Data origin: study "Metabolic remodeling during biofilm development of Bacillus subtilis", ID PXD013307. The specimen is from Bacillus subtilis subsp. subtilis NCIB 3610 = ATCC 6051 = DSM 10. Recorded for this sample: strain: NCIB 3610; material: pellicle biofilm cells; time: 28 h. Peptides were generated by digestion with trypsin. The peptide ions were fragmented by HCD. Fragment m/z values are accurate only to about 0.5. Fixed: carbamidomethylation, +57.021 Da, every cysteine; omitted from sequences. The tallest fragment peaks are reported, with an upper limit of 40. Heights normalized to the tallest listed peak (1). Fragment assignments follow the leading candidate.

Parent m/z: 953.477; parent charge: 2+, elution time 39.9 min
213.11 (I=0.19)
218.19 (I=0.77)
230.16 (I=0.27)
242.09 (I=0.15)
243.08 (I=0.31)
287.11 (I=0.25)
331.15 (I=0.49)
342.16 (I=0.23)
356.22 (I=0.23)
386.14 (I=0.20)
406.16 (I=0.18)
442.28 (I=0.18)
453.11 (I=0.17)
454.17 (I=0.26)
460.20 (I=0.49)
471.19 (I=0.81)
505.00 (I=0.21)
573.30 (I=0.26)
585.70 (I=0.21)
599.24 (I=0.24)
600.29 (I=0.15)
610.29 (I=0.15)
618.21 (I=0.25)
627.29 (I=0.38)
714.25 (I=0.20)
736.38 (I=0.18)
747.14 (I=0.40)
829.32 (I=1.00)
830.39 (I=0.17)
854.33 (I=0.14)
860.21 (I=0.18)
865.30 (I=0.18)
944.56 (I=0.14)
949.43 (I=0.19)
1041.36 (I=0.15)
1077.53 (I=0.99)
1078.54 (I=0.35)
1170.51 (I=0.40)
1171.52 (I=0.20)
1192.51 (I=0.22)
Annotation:
- y2 +AK, 218.19
- y3 +I, 331.15
- y4 +E, 460.20
- y5 +L, 573.30
- y6 +Y, 736.38
- y7 +E, 865.30
- y9 +PD, 1077.53
- y10 +D, 1192.51
- b2 +KL, 242.09
- b3 +N, 356.22
- b4 +D, 471.19
- b6 +GV, 627.29
- b7 +S, 714.25
- b8 +D, 829.32
- b10 +PD, 1041.36
- b11 +E, 1170.51
- b11^2, 585.70
- y4-18, 442.28
- b4-18, 453.11
- b4-17, 454.17
- b6-17, 610.29
- a6, 599.24
- precursor-18^2, 944.56
- b8+i, 830.39
- y9+i, 1078.54
- b11+i, 1171.52
Rank 1: KLNDGVSDPDEYLEIAK (firm)
PTMs: none
Chemical formula: C83H132N20O31
Monoisotopic mass: 1904.9367 Da
Share of listed intensity explained: 74%
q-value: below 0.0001